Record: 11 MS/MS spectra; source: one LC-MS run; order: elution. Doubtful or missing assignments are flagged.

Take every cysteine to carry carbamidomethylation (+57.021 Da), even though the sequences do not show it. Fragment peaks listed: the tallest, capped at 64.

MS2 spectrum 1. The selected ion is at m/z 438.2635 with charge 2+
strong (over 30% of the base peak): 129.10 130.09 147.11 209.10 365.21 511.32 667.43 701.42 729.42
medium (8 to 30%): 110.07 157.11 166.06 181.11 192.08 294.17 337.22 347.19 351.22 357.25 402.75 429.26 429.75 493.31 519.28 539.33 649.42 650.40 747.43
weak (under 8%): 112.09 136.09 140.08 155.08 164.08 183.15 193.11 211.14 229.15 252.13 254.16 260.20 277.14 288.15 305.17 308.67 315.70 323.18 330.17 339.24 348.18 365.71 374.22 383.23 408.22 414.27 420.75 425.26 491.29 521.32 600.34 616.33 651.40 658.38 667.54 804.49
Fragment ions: 147.11 y1 +K, 260.20 y2 +L, 357.25 y3 +P, 414.27 y4 +G, 511.32 y5 +P, 667.43 y6 +R, 804.49 y7 +H, 402.75 y7++, 209.10 b2 +AH, 365.21 b3 +R, 519.28 b5 +PG, 616.33 b6 +P, 308.67 b6++, 729.42 b7 +L, 129.10 y1-H2O, 130.09 y1-NH3, 339.24 y3-H2O, 650.40 y6-NH3, 347.19 b3-H2O, 348.18 b3-NH3, 181.11 a2, 491.29 a5, 701.42 a7, 429.26 precursor-H2O++, 429.75 precursor-NH3++, 155.08 internal PG, 183.15 internal PL-CO, 211.14 internal PL, 252.13 internal PGP, 254.16 internal RP, 294.17 internal HR, 110.07 immonium H, 112.09 immonium R-NH3
Proposed peptide: AHRPGPLK, confident
Mass error: -1.5 ppm | Explained intensity: 79% | Observed mass: 874.512 Da

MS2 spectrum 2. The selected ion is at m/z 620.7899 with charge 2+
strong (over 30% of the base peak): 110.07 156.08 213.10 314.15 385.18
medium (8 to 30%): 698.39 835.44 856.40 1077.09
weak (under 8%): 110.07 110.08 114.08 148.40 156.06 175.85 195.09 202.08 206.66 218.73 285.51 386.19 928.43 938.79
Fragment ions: 156.08 y1 +H, 213.10 y2 +G, 314.15 y3 +T, 385.18 y4 +A, 698.39 y7 +SLI, 835.44 y8 +H, 202.08 b2 +SN, 856.40 b8, 195.09 y2-H2O, 110.07 immonium H
Proposed peptide: SNGM[Oxidation]HSLIATGH, confident
Mass error: -1.1 ppm | Explained intensity: 82% | Observed mass: 1239.565 Da

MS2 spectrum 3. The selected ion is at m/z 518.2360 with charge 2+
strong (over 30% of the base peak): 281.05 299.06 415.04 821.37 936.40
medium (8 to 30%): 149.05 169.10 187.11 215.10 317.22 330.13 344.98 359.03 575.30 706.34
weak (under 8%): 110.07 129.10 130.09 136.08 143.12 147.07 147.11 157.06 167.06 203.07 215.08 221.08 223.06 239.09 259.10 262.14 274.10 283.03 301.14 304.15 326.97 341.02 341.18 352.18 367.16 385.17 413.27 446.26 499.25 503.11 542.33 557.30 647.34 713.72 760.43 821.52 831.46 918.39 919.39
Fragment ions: 147.11 y1 +K, 317.22 y3 +GL, 446.26 y4 +E, 575.30 y5 +E, 706.34 y6 +M, 821.37 y7 +D, 936.40 y8 +D, 215.10 b2 +VD, 330.13 b3 +D, 129.10 y1-H2O, 130.09 y1-NH3, 557.30 y5-H2O, 918.39 y8-H2O, 187.11 a2
Proposed peptide: VDDMEEGLK, confident
Mass error: -1.5 ppm | Explained intensity: 37% | Observed mass: 1034.457 Da

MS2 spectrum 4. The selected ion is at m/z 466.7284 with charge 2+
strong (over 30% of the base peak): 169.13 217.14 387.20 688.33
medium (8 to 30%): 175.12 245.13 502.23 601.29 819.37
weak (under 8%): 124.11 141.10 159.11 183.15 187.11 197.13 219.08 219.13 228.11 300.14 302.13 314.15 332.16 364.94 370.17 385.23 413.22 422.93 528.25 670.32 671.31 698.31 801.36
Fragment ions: 175.12 y1 +R, 387.20 y3 +PD, 502.23 y4 +D, 601.29 y5 +V, 688.33 y6 +S, 819.37 y7 +M, 245.13 b2 +LM, 332.16 b3 +S, 370.17 y3-NH3, 670.32 y6-H2O, 671.31 y6-NH3, 801.36 y7-H2O, 314.15 b3-H2O, 413.22 b4-H2O, 528.25 b5-H2O, 217.14 a2, 159.11 internal SV-CO, 187.11 internal SV, 219.08 internal MS, 302.13 internal SVD
Proposed peptide: LMSVDPDR, confident
Mass error: -1.1 ppm | Explained intensity: 75% | Observed mass: 931.442 Da

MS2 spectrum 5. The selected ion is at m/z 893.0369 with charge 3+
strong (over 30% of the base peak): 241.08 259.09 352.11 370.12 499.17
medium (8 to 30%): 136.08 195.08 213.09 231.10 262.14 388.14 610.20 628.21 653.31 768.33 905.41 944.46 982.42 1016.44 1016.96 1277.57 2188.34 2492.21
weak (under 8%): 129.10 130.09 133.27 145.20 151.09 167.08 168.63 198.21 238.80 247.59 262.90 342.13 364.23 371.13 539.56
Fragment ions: 262.14 y2 +DK, 653.31 y5 +DLY, 768.33 y6 +D, 905.41 y7 +H, 1277.57 y11, 1016.44 y17++, 259.09 b2 +EE, 388.14 b3 +E, 129.10 y1-H2O, 130.09 y1-NH3, 241.08 b2-H2O, 370.12 b3-H2O, 499.17 b4-H2O, 628.21 b5-H2O, 231.10 a2, 136.08 immonium Y
Proposed peptide: EEEEEYETM[Oxidation]TIGESVHDDLYDK, probable
Mass error: -0.7 ppm | Explained intensity: 68% | Observed mass: 2676.089 Da

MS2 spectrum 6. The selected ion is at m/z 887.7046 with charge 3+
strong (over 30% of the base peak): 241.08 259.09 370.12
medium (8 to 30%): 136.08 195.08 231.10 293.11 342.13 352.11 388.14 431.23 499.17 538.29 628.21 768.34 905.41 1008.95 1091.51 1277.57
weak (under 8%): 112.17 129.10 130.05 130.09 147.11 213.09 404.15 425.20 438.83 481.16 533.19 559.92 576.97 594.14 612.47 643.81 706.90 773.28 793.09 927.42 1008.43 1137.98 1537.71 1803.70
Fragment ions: 147.11 y1 +K, 425.20 y3 +YD, 538.29 y4 +L, 768.34 y6 +DD, 905.41 y7 +H, 1091.51 y9 +SV, 1277.57 y11 +GE, 1008.43 y17++, 259.09 b2 +EE, 388.14 b3 +E, 129.10 y1-H2O, 130.09 y1-NH3, 241.08 b2-H2O, 370.12 b3-H2O, 499.17 b4-H2O, 628.21 b5-H2O, 231.10 a2, 293.11 internal EY, 136.08 immonium Y
Proposed peptide: EEEEEYETMTIGESVHDDLYDK, probable
Mass error: -1.5 ppm | Explained intensity: 67% | Observed mass: 2660.092 Da

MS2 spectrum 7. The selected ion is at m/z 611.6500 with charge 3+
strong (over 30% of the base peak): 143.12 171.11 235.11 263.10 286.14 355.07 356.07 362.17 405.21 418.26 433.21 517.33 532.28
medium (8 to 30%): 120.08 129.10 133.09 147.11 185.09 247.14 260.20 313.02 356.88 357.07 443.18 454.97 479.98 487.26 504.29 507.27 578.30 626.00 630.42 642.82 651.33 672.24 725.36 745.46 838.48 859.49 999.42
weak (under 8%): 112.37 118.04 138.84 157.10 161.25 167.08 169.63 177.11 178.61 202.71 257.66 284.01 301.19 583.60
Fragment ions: 147.11 y1 +K, 260.20 y2 +L, 418.26 y4 +GT, 517.33 y5 +V, 630.42 y6 +L, 859.49 y8 +NN[Deamidated], 651.33 y12++, 171.11 b2 +AV, 286.14 b3 +D, 433.21 b4 +F, 532.28 b5 +V, 129.10 y1-H2O, 642.82 y12-NH3++, 143.12 a2, 405.21 a4, 504.29 a5, 157.10 internal VG, 167.08 internal PS-H2O, 185.09 internal PS, 235.11 internal DF-CO, 247.14 internal FV, 263.10 internal DF, 362.17 internal VDF, 443.18 internal PSEE, 672.24 internal PSEENN[Deamidated], 120.08 immonium F
Proposed peptide: AVDFVPSEENN[Deamidated]LVGTLK, possible; AVDFVPSEEN[Deamidated]NLVGTLK, possible
The doubt is over which residue is modified.
Observed mass: 1831.928 Da

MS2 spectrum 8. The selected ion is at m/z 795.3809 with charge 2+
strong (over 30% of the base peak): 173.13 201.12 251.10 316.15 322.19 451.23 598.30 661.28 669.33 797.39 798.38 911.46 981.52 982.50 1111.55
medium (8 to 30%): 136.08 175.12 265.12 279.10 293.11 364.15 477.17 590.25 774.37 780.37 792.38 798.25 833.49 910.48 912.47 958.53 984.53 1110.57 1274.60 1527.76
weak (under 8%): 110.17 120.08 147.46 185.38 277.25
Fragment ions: 175.12 y1 +R, 322.19 y2 +F, 451.23 y3 +E, 598.30 y4 +F, 669.33 y5 +A, 798.38 y6 +Q[Deamidated], 911.46 y7 +L, 982.50 y8 +A, 1111.55 y9 +E, 1274.60 y10 +Y, 201.12 b2 +SL, 316.15 b3 +D, 792.38 b7, 780.37 y6-H2O, 590.25 b5-H2O, 661.28 b6-H2O, 774.37 b7-H2O, 173.13 a2, 251.10 internal DY-CO, 265.12 internal YE-CO, 279.10 internal DY, 293.11 internal YE, 364.15 internal YEA, 120.08 immonium F, 136.08 immonium Y
Proposed peptide: SLDYEALQ[Deamidated]AFEFR, probable; SLDYEALQAFEFR isolated at M+1, unlikely
A deamidated peptide is hard to tell from a heavier isotope of the unmodified one.
Mass error: +4.0 ppm | Explained intensity: 83% | Observed mass: 1588.747 Da

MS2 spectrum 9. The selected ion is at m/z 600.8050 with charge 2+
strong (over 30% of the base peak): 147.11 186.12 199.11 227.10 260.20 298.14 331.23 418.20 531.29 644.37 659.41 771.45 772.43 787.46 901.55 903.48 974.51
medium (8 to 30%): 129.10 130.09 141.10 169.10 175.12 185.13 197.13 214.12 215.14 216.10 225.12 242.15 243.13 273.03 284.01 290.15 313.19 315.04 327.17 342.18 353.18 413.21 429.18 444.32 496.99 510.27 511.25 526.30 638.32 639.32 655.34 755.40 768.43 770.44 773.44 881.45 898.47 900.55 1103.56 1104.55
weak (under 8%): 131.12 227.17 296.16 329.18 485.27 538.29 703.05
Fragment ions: 175.12 y1 +R, 290.15 y2 +D, 418.20 y3 +Q, 531.29 y4 +L, 644.37 y5 +L, 772.43 y6 +Q, 903.48 y7 +M, 974.51 y8 +A, 1103.56 y9 +E, 227.10 b2 +PE, 298.14 b3 +A, 429.18 b4 +M, 755.40 y6-NH3, 199.11 a2, 227.17 internal LL, 242.15 internal QL
Proposed peptide: PEAMQLLQDR, confident
Mass error: -1.2 ppm | Explained intensity: 43% | Observed mass: 1199.595 Da

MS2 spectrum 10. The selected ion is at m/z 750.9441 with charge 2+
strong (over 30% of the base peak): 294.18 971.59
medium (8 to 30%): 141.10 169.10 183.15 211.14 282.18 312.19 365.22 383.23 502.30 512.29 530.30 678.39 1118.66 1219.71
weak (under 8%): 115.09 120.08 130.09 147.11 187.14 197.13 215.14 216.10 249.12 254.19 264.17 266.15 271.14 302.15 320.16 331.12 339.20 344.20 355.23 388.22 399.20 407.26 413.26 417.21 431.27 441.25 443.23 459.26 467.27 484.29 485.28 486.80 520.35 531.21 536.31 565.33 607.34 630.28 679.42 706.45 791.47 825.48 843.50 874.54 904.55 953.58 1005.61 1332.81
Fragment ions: 147.11 y1 +K, 294.18 y2 +F, 407.26 y3 +L, 520.35 y4 +L, 706.45 y6 +SV, 874.54 y8 +PA, 971.59 y9 +P, 1118.66 y10 +F, 1219.71 y11 +T, 169.10 b2 +AP, 282.18 b3 +I, 383.23 b4 +T, 530.30 b5 +F, 130.09 y1-NH3, 953.58 y9-H2O, 264.17 b3-H2O, 365.22 b4-H2O, 512.29 b5-H2O, 141.10 a2, 254.19 a3, 355.23 a4, 502.30 a5, 183.15 internal PI-CO, 187.14 internal IT-CO, 197.13 internal IT-H2O, 211.14 internal PI, 215.14 internal IT, 249.12 internal TF, 266.15 internal PPA, 312.19 internal PIT, 443.23 internal TFPP, 459.26 internal PITF, 565.33 internal PPASVL, 120.08 immonium F
Proposed peptide: APITFPPASVLLFK, confident
Mass error: -1.0 ppm | Explained intensity: 81% | Observed mass: 1499.874 Da

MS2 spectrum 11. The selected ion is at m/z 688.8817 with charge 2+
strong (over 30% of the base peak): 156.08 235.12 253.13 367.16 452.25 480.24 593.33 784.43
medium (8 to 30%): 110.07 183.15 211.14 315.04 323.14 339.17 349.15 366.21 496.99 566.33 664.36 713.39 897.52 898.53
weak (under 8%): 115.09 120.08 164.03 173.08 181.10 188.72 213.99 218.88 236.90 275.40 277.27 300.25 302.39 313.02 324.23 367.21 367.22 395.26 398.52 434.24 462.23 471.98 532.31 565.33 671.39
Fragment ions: 156.08 y1 +H, 253.13 y2 +P, 366.21 y3 +L, 566.33 y5 +SL, 713.39 y6 +F, 784.43 y7 +A, 897.52 y8 +I, 367.16 b4, 480.24 b5 +L, 593.33 b6 +I, 664.36 b7 +A, 235.12 y2-H2O, 349.15 b4-H2O, 462.23 b5-H2O, 339.17 a4, 452.25 a5, 565.33 a6, 183.15 internal PL-CO, 211.14 internal PL, 324.23 internal PLI, 395.26 internal PLIA, 110.07 immonium H, 120.08 immonium F
Proposed peptide: [Gln->pyro-Glu]-QGTPLIAFSLLPH, confident
Mass error: -0.8 ppm | Explained intensity: 85% | Observed mass: 1375.749 Da

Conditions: Source species: Homo sapiens. Dissociation method: HCD.